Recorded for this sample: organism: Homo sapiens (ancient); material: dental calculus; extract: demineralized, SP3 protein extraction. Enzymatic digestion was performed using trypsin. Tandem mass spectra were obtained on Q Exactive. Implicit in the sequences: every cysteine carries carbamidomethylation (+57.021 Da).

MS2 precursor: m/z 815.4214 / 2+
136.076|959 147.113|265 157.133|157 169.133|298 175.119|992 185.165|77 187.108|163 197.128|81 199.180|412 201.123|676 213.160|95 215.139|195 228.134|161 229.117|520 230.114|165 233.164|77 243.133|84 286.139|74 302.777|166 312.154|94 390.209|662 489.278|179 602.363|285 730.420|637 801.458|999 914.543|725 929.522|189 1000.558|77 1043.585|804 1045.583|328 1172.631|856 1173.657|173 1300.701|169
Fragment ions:
ion	m/z
y1 +R	175.119
y4 +GAS	390.209
y5 +V	489.278
y6 +L	602.363
y7 +Q	730.420
y8 +A	801.458
y9 +L	914.543
y10 +E	1043.585
y11 +E	1172.631
b2 +DL	229.117
b3-H2O	312.154
a2	201.123
internal LV-CO	185.165
internal LT-H2O	197.128
internal LV	213.160
internal LT	215.139
internal VGA	228.134
internal TQ	230.114
internal EL	243.133
ID: DLTQEELAQLVGASR (prob. 99%)
Monoisotopic mass: 1628.8370 Da
Explained intensity: 70%
Cleavages seen: 10 of 14
Observed mass: 1628.828 Da
Peptide ends: one end was not made by the enzyme
Residues whose order the peaks leave open: D1-L2, T3-Q4, G12-S14